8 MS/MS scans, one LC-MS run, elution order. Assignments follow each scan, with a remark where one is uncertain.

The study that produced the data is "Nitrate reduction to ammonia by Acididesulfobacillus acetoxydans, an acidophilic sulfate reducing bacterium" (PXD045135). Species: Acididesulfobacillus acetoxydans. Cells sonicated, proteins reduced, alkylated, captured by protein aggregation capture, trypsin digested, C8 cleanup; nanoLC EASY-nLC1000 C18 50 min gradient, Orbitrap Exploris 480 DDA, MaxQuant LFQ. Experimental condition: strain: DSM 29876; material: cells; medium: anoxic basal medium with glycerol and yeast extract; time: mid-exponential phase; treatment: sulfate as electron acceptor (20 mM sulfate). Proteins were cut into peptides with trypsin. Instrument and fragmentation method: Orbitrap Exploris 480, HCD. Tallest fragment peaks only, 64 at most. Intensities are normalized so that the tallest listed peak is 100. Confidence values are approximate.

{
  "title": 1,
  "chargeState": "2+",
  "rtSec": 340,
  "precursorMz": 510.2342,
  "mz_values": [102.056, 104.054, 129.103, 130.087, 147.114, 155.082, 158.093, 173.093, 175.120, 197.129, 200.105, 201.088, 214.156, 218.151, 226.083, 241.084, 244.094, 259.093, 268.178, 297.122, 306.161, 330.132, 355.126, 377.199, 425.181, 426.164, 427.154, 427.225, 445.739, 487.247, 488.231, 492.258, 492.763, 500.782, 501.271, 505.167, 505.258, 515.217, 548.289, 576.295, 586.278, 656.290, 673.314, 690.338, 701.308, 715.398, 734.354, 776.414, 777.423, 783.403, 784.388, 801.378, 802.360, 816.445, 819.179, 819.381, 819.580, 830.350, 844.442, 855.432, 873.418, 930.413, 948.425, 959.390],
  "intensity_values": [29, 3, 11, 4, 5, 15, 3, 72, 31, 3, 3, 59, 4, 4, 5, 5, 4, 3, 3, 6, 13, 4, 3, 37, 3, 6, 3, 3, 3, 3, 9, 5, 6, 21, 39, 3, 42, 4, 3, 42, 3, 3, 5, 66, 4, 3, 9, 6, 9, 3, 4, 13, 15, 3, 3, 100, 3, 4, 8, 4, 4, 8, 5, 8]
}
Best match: AEENAQAMR
Reliability: 99%
Other possibilities: none
Assigned peaks: 102.056 [Imm-E]; 104.054 [Imm-M]; 158.093 [y1-17]; 173.093 [a2]; 175.120 [y1]; 200.105 [internal AQ]; 201.088 [b2]; 226.083 [internal EN-18]; 241.084 [internal EE-18]; 244.094 [internal EN]; 259.093 [internal EE]; 306.161 [y2]; 330.132 [b3]; 377.199 [y3]; 426.164 [b4-18]; 487.247 [y4-18]; 488.231 [y4-17]; 505.258 [y4]; 515.217 [b5]; 576.295 [y5]; 673.314 [y6-17]; 690.338 [y6]; 801.378 [y7-18]; 802.360 [y7-17]; 819.381 [y7]; 930.413 [y8-18]; 948.425 [y8]

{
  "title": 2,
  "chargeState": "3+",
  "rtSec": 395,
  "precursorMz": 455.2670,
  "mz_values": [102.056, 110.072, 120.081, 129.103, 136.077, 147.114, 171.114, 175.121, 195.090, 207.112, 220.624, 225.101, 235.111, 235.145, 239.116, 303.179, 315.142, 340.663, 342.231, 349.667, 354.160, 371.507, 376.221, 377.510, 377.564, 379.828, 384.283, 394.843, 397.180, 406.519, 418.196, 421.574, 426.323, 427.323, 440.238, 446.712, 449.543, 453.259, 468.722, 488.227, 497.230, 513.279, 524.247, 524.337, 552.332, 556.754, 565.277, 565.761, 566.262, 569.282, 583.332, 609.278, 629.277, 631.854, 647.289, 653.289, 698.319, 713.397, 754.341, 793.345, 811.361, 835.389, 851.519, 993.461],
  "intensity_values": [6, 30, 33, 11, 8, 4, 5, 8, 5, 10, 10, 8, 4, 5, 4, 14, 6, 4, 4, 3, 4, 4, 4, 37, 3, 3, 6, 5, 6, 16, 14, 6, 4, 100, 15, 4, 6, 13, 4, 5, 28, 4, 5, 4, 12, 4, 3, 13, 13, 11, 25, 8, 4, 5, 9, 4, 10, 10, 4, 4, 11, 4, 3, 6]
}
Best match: RPAQVVSIHTQK
Reliability: 90%
Other possibilities: none
Assigned peaks: 110.072 [Imm-H]; 129.103 [y1-18]; 147.114 [y1]; 376.221 [y3]; 453.259 [b4]; 513.279 [y4]; 524.337 [a5]; 552.332 [b5]; 713.397 [y6]; 851.519 [b8]
Probably mixed in: VGTEEGYR, charge 2, m/z 455.72; its peaks: 175.121 [y1]; 524.247 [y4]; 653.289 [y5]; 754.341 [y6]; 811.361 [y7]

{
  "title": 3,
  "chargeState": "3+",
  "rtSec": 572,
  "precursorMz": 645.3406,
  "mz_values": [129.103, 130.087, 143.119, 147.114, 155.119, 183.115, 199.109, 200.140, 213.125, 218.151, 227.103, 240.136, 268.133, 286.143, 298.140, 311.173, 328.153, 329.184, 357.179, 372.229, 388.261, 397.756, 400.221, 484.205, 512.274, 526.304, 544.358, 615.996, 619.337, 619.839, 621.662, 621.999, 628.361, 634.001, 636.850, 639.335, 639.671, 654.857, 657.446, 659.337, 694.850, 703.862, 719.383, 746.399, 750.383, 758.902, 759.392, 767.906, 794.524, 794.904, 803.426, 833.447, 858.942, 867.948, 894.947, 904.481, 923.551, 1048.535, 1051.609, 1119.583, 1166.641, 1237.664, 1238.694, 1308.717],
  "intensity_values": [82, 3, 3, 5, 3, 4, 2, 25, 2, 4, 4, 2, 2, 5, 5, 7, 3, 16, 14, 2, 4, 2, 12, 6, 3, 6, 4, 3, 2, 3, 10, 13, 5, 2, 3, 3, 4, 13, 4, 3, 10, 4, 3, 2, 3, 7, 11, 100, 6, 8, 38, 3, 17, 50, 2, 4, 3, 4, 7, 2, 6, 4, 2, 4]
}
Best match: AKEAPEAADQEHLRGLAK
Reliability: 90%
Other possibilities: none
Assigned peaks: 129.103 [y1-18]; 130.087 [y1-17]; 147.114 [y1]; 183.115 [b2-17]; 199.109 [internal PE-28]; 200.140 [b2]; 218.151 [y2]; 227.103 [internal PE]; 240.136 [b5-18^2]; 298.140 [internal EAP]; 311.173 [b3-18]; 329.184 [b3]; 372.229 [a4]; 388.261 [y4]; 397.756 [y7^2]; 400.221 [b4]; 484.205 [internal PEAAD]; 526.304 [y9^2]; 544.358 [y5]; 619.337 [y11^2]; 619.839 [y11^2+i]; 621.662 [y17^3]; 621.999 [y17^3+i]; 639.335 [precursor-18^3]; 639.671 [precursor-17^3]; 654.857 [y12^2]; 657.446 [y6]; 719.383 [y13^2]; 750.383 [b8-18]; 758.902 [y14-18^2]; 759.392 [y14-17^2]; 767.906 [y14^2]; 794.904 [y15-17^2]; 803.426 [y15^2]; 858.942 [b16^2]; 867.948 [y16^2]; 923.551 [y8]; 1051.609 [y9]; 1166.641 [y10]; 1237.664 [y11]; 1308.717 [y12]

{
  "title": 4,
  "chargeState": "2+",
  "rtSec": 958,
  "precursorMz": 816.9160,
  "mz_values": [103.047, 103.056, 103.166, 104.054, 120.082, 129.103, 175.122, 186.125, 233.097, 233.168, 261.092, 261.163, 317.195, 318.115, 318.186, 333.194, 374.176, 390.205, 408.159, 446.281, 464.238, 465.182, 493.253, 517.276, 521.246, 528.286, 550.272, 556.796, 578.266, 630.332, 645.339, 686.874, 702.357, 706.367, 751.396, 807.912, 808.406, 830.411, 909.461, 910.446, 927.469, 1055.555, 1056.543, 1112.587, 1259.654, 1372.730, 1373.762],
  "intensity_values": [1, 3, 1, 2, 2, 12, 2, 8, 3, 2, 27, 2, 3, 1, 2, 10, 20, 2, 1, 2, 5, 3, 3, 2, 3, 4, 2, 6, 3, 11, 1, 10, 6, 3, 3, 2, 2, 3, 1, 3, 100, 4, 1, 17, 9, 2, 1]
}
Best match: MEIFGKPQGQAEAAR
Reliability: 99%
Other possibilities: none
Assigned peaks: 104.054 [Imm-M]; 120.082 [Imm-F]; 175.122 [y1]; 186.125 [internal GK]; 233.097 [a2]; 233.168 [internal IF-28]; 261.092 [b2]; 261.163 [internal IF]; 317.195 [y3]; 333.194 [internal FGK]; 374.176 [b3]; 390.205 [internal EIF]; 446.281 [internal IFGK]; 464.238 [y9^2]; 493.253 [a4]; 517.276 [y5]; 521.246 [b4]; 528.286 [y10^2]; 550.272 [b10-17^2]; 556.796 [y11^2]; 578.266 [b5]; 630.332 [y12^2]; 645.339 [y6]; 686.874 [y13^2]; 702.357 [y7]; 706.367 [b6]; 751.396 [y14^2]; 807.912 [precursor-18^2]; 808.406 [precursor-17^2]; 830.411 [y8]; 909.461 [y9-18]; 910.446 [y9-17]; 927.469 [y9]; 1112.587 [y11]; 1259.654 [y12]; 1372.730 [y13]

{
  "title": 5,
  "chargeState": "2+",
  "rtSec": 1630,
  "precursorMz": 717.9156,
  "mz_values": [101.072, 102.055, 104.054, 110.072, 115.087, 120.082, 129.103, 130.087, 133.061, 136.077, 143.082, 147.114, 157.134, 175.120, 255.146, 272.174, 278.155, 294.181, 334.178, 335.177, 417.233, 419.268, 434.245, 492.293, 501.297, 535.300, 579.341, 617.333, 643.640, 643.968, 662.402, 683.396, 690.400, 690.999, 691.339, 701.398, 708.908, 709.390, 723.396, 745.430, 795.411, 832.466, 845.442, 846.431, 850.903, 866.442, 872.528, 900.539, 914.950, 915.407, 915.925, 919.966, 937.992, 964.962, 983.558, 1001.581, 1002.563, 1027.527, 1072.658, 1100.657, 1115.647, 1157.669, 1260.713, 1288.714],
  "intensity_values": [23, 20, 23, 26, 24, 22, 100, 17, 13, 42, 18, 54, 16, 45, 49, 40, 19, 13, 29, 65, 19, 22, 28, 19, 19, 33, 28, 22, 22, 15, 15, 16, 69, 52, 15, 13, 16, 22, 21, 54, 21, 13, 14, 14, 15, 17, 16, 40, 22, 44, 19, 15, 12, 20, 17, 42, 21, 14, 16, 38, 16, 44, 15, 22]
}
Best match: YRISGIPITVGMK
Reliability: 99%
Other possibilities: none
Assigned peaks: 104.054 [Imm-M]; 129.103 [y1-18]; 130.087 [y1-17]; 136.077 [Imm-Y]; 147.114 [y1]; 278.155 [y2]; 335.177 [y3]; 434.245 [y4]; 492.293 [b9-18^2]; 501.297 [b9^2]; 535.300 [y5]; 579.341 [b11^2]; 662.402 [a6]; 690.400 [b6]; 708.908 [precursor-18^2]; 709.390 [precursor-17^2]; 745.430 [y7]; 900.539 [b8]; 983.558 [b9-18]; 1001.581 [b9]; 1002.563 [y10]; 1072.658 [a10]; 1100.657 [b10]; 1115.647 [y11]; 1157.669 [b11]; 1260.713 [a12]; 1288.714 [b12]

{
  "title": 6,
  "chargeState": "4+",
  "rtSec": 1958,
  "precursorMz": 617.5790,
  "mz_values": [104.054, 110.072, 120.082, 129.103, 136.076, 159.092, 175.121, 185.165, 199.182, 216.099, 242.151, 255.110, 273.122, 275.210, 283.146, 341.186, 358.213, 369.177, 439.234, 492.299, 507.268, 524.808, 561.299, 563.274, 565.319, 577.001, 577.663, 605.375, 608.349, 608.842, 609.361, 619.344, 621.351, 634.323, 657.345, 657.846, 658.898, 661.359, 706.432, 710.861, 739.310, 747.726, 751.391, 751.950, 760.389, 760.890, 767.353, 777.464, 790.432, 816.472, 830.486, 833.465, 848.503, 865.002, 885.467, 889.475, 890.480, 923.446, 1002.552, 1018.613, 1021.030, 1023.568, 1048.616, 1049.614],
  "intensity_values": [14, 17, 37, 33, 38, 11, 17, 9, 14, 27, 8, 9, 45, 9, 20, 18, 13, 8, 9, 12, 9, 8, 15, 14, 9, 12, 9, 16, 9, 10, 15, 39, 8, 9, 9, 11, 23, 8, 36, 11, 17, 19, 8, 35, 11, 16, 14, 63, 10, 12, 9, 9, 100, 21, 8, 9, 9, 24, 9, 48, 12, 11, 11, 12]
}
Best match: HSGDLNDPESVVSKLLNRYPAR
Reliability: 90%
Other possibilities: none
Assigned peaks: 110.072 [Imm-H]; 136.076 [Imm-Y]; 175.121 [y1]; 577.001 [y15^3]; 609.361 [y10^2]; 658.898 [y11^2]; 739.310 [b7]; 751.950 [y13^2]; 816.472 [y14^2]; 865.002 [y15^2]
Probably mixed in: TNGLAATLAFVR, charge 2, m/z 617.36; its peaks: 216.099 [b2]; 273.122 [b3]; 492.299 [y4]; 706.432 [y6]; 777.464 [y7]; 848.503 [y8]; 1018.613 [y10]

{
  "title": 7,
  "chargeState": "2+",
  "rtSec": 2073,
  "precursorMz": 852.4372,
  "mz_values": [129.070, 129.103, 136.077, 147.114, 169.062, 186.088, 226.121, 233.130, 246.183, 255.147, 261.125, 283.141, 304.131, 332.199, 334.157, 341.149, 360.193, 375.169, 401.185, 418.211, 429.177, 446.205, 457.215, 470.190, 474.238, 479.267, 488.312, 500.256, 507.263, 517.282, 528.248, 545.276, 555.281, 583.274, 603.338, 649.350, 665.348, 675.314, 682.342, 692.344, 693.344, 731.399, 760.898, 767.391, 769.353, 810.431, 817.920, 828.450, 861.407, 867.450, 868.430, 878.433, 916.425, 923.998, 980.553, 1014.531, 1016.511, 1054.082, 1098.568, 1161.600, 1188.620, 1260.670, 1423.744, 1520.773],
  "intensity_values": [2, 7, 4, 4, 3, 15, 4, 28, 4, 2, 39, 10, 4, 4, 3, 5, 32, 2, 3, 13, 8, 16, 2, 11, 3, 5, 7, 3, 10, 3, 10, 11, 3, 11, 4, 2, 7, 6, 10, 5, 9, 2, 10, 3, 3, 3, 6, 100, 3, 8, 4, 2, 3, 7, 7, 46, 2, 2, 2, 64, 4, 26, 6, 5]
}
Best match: KAPYTEPEEVDIANK
Reliability: 60%
Other possibilities: none
Assigned peaks: 129.103 [y1-18]; 136.077 [Imm-Y]; 147.114 [y1]; 332.199 [y3]; 916.425 [b8]

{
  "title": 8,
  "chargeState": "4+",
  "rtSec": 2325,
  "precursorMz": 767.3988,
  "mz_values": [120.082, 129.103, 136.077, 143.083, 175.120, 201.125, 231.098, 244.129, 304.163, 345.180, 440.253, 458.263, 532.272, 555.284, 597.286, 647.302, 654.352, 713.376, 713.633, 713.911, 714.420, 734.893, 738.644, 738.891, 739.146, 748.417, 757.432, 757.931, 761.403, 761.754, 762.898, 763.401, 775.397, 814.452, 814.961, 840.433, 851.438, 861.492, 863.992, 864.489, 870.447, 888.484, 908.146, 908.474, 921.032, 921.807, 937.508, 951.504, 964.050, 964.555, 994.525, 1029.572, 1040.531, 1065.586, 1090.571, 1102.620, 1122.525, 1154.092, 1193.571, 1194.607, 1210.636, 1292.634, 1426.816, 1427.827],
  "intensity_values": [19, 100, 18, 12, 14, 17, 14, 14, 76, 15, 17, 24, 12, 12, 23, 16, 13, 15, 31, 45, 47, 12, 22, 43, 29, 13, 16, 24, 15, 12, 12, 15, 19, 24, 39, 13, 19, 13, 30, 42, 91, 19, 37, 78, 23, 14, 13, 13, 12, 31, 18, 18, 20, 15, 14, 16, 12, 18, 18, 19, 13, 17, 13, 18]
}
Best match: DTKLGPEEITRDIPNVGEDVLKDLDER
Reliability: 90%
Other possibilities: none
Assigned peaks: 175.120 [y1]; 304.163 [y2]; 345.180 [b3]; 440.253 [b4-18]; 458.263 [b4]; 532.272 [y4]; 647.302 [y5]; 713.376 [y25^4]; 713.633 [y25^4+i]; 734.893 [b13^2]; 738.644 [y26^4]; 738.891 [y26^4+i]; 739.146 [y26^4+2i]; 762.898 [precursor-18^4]; 775.397 [y6]; 840.433 [b15^2]; 851.438 [y22^3]; 870.447 [y23^3]; 888.484 [y7]; 908.146 [y24^3]; 908.474 [y24^3+i]; 921.807 [b25^3]; 1040.531 [b19^2]; 1090.571 [y19-17^2]; 1210.636 [b22^2]